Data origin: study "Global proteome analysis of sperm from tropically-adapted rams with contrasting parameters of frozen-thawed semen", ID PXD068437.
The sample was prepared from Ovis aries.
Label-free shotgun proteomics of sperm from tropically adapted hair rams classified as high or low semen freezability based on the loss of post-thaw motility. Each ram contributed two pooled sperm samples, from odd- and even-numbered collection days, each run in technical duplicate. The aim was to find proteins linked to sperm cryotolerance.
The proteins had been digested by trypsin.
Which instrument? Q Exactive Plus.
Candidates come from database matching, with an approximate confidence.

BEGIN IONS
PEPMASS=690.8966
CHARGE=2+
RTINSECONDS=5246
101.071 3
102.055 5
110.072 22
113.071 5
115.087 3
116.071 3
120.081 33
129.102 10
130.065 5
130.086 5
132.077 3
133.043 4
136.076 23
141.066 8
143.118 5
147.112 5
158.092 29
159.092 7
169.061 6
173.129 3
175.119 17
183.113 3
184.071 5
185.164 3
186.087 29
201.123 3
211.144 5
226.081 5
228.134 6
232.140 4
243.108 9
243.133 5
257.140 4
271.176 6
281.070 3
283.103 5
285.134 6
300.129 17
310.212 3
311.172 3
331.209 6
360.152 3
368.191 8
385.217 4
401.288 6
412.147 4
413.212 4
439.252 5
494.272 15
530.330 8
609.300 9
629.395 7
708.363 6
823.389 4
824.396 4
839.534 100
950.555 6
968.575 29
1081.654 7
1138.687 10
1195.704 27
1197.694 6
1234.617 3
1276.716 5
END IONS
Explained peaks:
839.534: y_7
968.575: y_8
186.087: b_2
158.092: a_2
1195.704: y_11
300.129: b_4
175.119: y_1
1138.687: y_10
243.108: b_3
530.330: y_4
629.395: y_5
1081.654: y_9
950.555: y_8-H2O
401.288: y_3
228.134: internal GGL
169.061: b_2-NH3
271.176: y_2-NH3
102.055: immonium E
226.081: b_3-NH3
211.144: internal PL
283.103: b_4-NH3
243.133: internal LE
439.252: internal EPLV
413.212: b_5
385.217: a_5
310.212: internal PLV
Match: NAGGLEPLVELLR (99%)
Modifications: none; Formula: C61H105N17O19; Calculated monoisotopic mass: 1379.7773 Da; Explained intensity: 58%; Backbone bonds with an ion: 9 of 12; Neutral mass: 1379.779 Da